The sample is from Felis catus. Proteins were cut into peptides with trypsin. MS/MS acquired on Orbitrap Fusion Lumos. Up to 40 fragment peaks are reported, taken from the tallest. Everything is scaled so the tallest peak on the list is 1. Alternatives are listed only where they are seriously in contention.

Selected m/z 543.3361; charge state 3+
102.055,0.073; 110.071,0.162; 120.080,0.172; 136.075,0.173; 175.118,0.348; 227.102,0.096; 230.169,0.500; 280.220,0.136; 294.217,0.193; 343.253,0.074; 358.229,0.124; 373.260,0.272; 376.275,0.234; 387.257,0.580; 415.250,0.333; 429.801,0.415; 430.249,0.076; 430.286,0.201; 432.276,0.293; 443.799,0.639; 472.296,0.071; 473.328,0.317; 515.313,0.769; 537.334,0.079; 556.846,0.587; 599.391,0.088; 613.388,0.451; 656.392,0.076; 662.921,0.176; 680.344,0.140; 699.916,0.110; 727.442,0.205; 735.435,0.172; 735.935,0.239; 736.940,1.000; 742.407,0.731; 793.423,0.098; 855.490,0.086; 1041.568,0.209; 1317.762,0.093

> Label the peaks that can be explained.
175.118 -> y1 | 742.407 -> y6 | 855.490 -> y7 | 1041.568 -> y8 | 294.217 -> b1^2+ | 387.257 -> b2^2+ | 443.799 -> b3^2+ | 556.846 -> b5^2+ | 613.388 -> b6^2+ | 662.921 -> b7^2+ | 727.442 -> b8^2+ | 537.334 -> precursor-H2O^3+ | 102.055 -> imm(E) | 230.169 -> tag ion

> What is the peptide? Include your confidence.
{"[+229.1629]-K[+229.1629]WLPELVER": 0.99}

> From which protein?
methylmalonate-semialdehyde dehydrogenase (CoA acylating) (ALDH6A1, A0ABI8AAA9), residues 366 to 374.